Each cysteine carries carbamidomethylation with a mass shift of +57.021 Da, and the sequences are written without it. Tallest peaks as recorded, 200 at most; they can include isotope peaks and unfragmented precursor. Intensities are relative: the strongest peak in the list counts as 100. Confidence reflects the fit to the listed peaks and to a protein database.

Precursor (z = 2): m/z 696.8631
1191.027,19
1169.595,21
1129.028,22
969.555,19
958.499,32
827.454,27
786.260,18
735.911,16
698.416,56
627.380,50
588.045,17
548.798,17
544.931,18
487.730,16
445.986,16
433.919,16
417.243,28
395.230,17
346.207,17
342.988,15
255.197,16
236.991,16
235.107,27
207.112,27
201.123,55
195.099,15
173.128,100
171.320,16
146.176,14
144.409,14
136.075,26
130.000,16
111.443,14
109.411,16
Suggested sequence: TVYAMEAPLAQAK [0.99]
Modified residues: none; Chemical formula: C62H101N15O19S; Error: -0.2 ppm; Intensity explained: 47%; Bonds covered: 6 of 12; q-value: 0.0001; Taxon: Sparus aurata; Precursor neutral mass: 1391.712 Da; Order taken from the database: T1-V2, Y3-A4, E6-A7, P8-L9, Q11-K13
Ions assigned:
- imm Y, 136.075
- a2, 173.128
- b2, 201.123
- int. YA-CO, 207.112
- int. YA, 235.107
- y3, 346.207
- y4, 417.243
- y6, 627.380
- y8, 827.454
- y9, 958.499

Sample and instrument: Organism(s): Sparus aurata. Conditions of this sample: material: liver; trial: overcrowding; time: 54 days. Peptides were generated by digestion with trypsin. For these measurements the instrument was Q Exactive.